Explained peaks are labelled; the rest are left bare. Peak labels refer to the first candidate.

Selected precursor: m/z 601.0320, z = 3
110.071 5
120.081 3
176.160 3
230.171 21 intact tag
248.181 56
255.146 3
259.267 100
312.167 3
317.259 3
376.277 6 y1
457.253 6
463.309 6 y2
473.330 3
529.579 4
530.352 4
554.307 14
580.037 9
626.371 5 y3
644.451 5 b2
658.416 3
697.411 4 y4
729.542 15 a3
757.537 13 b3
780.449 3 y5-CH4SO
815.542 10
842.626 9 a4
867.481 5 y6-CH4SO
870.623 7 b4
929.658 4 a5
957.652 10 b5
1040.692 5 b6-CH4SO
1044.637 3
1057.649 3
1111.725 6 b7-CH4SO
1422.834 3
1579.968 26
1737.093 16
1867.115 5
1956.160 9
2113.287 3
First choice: [TMT6plex]-K[TMT6plex]GLISM[Oxidation]AYSK[TMT6plex]
How sure: very high, 99%
Other possibilities: -
Modified residues: a TMT 6/10/11-plex tag on the N-terminus, a TMT 6/10/11-plex tag on K1, oxidation on M6 and a TMT 6/10/11-plex tag on K10; Theoretical neutral mass: 1800.0788 Da; Intensity explained: 29%; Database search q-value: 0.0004; Protein: Uncharacterized protein YqeW (yqeW, P54463); Residues: 23-32; Measured neutral mass: 1800.074 Da

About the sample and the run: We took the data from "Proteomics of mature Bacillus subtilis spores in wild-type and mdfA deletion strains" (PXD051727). The sample was taken from Bacillus subtilis PY79. Conditions of this sample: strain: PY79; material: mature spores; extract: high pH reversed-phase peptide fraction; fraction: 8. Proteins were subjected to digestion with trypsin. Data acquired on Orbitrap Fusion.